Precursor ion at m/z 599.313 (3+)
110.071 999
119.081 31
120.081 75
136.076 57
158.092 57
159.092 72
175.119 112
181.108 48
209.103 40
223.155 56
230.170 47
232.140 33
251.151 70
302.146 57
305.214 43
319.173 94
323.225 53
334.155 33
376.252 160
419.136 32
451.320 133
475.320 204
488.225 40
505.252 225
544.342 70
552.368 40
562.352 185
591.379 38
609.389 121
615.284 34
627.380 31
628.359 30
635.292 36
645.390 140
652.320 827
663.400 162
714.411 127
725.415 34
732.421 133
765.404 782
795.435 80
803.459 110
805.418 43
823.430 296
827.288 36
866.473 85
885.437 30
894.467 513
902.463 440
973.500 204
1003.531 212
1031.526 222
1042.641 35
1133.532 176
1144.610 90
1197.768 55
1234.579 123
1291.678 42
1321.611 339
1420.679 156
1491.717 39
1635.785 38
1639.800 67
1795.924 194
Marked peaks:
y1 +R	175.12
y2 +G	232.14
y3 +S	319.17
y4 +W	505.25
y5 +F	652.32
y6 +L	765.40
y7 +H	902.46
y8 +A	973.50
y9 +C[+57.0215]	1133.53
y10 +T	1234.58
y11 +S	1321.61
y12 +V	1420.68
b1 +[+304.2071]-A	376.25
b2 +V	475.32
b3 +S	562.35
b4 +T	663.40
b5 +C[+57.0215]	823.43
b6 +A	894.47
b7 +H	1031.53
b8 +L	1144.61
b9 +F	1291.68
y1-NH3	158.09
y3-NH3	302.15
y4-NH3	488.23
y5-NH3	635.29
y7-NH3	885.44
b3-H2O	544.34
b4-H2O	645.39
b5-H2O	805.42
a5	795.44
a6	866.47
a7	1003.53
precursor	1795.92
int AH-CO	181.11
int AH	209.10
int HL-CO	223.16
int HL	251.15
int FW	334.16
imm H	110.07
imm F	120.08
imm W	159.09
cleaved tag	305.21
Match: [+304.2071]-AVSTC[+57.0215]AHLFWSGR
Posterior probability: 0.99
Next best: none close
Elemental formula: C74[13C]7H123N21[15N]2O21S; Intensity explained: 86%; Taxon: Rattus norvegicus; Precursor neutral mass: 1794.917 Da

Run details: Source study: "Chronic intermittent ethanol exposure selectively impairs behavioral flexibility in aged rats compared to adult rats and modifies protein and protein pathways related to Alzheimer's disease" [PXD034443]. Sample source (organism): Rattus norvegicus. The sample: material: hippocampus; time: young adult (8 weeks old at start); tmt mix: ethanol gavage and water gavage rats; fraction: 14. Peptides were generated by digestion with trypsin. Recorded on Q Exactive HF.